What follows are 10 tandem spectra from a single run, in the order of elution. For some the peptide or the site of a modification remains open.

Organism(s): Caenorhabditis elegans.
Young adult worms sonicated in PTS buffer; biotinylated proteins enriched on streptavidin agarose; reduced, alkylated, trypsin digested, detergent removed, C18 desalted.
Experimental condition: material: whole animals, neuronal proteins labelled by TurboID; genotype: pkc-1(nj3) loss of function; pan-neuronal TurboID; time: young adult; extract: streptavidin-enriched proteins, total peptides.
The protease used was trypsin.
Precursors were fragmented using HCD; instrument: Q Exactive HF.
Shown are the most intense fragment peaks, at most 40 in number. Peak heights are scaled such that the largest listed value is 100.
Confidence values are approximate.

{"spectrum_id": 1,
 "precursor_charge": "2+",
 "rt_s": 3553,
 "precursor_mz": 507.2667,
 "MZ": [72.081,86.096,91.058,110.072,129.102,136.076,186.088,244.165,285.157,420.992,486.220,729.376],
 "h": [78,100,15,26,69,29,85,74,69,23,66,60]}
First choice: NAVPTATDPK
Match probability: 90%
Assigned peaks:
m/z 244.17: y2
m/z 729.38: y7
m/z 186.09: b2
m/z 285.16: b3
m/z 129.10: y1-H2O
m/z 486.22: internal PTATD
m/z 72.08: immonium V

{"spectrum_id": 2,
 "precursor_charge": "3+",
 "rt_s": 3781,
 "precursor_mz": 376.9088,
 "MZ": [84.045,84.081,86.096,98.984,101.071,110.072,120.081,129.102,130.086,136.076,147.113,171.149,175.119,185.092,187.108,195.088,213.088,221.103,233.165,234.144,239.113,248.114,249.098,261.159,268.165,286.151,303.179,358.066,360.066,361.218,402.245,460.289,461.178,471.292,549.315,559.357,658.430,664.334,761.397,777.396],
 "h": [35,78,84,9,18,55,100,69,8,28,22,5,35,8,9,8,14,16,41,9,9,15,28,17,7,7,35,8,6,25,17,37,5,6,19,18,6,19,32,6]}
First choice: KVDKVVVSVR
Match probability: 90%
Assigned peaks:
m/z 175.12: y1
m/z 361.22: y3
m/z 460.29: y4
m/z 559.36: y5
m/z 658.43: y6
m/z 471.29: b4
m/z 84.08: immonium K-NH3

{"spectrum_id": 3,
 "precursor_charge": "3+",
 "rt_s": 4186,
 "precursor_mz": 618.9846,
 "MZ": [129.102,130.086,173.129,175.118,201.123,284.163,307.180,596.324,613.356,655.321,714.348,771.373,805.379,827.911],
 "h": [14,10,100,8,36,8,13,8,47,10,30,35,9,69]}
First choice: TVLNTQQAAEADPANRR
Match probability: 90%
Assigned peaks:
m/z 175.12: y1
m/z 613.36: y5
m/z 307.18: y5^2+
m/z 714.35: y13^2+
m/z 771.37: y14^2+
m/z 827.91: y15^2+
m/z 201.12: b2
m/z 596.32: y5-NH3
m/z 655.32: y12-NH3^2+
m/z 173.13: a2

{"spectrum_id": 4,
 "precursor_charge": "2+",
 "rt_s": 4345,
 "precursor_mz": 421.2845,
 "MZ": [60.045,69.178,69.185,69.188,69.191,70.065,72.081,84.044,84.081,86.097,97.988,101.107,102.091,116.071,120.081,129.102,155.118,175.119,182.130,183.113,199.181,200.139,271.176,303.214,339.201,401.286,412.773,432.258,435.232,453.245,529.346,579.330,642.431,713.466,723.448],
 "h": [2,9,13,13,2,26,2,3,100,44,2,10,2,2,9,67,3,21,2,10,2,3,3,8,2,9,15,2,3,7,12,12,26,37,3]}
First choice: KALQILR
Match probability: 99%
Assigned peaks:
m/z 175.12: y1
m/z 401.29: y3
m/z 529.35: y4
m/z 642.43: y5
m/z 713.47: y6
m/z 200.14: b2
m/z 271.18: y2-NH3
m/z 182.13: b2-H2O
m/z 183.11: b2-NH3
m/z 101.11: a1
m/z 412.77: precursor-NH3^2+
m/z 84.04: immonium Q-NH3
m/z 84.08: immonium K-NH3
m/z 86.10: immonium L/I

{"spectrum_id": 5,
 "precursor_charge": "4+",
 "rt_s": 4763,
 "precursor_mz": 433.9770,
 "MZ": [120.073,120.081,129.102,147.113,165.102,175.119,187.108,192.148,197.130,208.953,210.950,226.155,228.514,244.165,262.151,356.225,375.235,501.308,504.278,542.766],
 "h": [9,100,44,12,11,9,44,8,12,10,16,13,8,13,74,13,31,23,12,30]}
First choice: KPVDDGNFDKEIISR
Match probability: 90%
Assigned peaks:
m/z 175.12: y1
m/z 262.15: y2
m/z 375.24: y3
m/z 504.28: y8^2+
m/z 226.16: b2
m/z 197.13: internal PV
m/z 120.08: immonium F

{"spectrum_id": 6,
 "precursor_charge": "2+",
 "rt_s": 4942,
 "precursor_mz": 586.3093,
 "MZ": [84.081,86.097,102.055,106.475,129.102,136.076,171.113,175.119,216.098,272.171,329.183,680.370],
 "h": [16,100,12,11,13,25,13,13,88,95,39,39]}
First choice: TNIYPVPDPR
Match probability: 99%
Assigned peaks:
m/z 175.12: y1
m/z 272.17: y2
m/z 680.37: y6
m/z 216.10: b2
m/z 329.18: b3
m/z 86.10: immonium L/I
m/z 136.08: immonium Y

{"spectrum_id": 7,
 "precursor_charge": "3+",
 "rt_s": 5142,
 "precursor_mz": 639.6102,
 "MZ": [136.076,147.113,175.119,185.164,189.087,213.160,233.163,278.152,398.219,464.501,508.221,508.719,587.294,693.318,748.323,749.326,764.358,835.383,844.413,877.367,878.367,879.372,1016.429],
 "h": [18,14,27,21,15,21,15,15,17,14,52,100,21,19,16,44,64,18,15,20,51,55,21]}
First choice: TSIDNSSDDFAANTAEMK
Match probability: 90%
Assigned peaks:
m/z 147.11: y1
m/z 278.15: y2
m/z 693.32: y6
m/z 764.36: y7
m/z 835.38: y8
m/z 189.09: b2

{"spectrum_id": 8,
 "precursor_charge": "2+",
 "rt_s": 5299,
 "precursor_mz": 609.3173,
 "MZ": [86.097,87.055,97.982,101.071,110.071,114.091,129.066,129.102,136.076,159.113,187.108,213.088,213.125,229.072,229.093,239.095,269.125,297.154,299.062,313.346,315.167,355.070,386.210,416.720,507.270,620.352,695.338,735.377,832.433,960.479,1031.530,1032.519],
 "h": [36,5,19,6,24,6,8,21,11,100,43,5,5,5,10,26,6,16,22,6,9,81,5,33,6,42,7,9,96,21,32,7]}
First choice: SVAGAPDLGFRQ
Match probability: 99%
Assigned peaks:
m/z 507.27: y4
m/z 620.35: y5
m/z 735.38: y6
m/z 832.43: y7
m/z 416.72: y7^2+
m/z 960.48: y9
m/z 1031.53: y10
m/z 187.11: b2
m/z 315.17: b4
m/z 129.07: y1-H2O
m/z 297.15: b4-H2O
m/z 159.11: a2
m/z 213.09: internal PD
m/z 86.10: immonium L/I
m/z 101.07: immonium Q

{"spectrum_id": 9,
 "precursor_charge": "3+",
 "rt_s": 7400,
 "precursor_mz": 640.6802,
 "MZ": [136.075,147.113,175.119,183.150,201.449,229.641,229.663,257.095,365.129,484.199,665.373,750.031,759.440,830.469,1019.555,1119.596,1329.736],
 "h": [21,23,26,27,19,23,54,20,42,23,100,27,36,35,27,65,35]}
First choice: LC[+57.0215]FGIPLTSTALEDVKR
Match probability: 90%
Assigned peaks:
m/z 175.12: y1
m/z 759.44: y6
m/z 830.47: y7
m/z 1119.60: y10
m/z 1329.74: y12
m/z 665.37: y12^2+
m/z 365.13: internal C[+57.0215]FG

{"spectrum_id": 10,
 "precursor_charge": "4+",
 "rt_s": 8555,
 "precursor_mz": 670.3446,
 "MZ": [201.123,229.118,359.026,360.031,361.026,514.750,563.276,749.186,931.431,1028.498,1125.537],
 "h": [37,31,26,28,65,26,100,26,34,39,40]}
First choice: IDLGAVIEEWKDIAPPPDDKEAEK
Match probability: 60%
Assigned peaks:
m/z 931.43: y8
m/z 1028.50: y9
m/z 514.75: y9^2+
m/z 1125.54: y10
m/z 563.28: y10^2+
m/z 229.12: b2
m/z 201.12: a2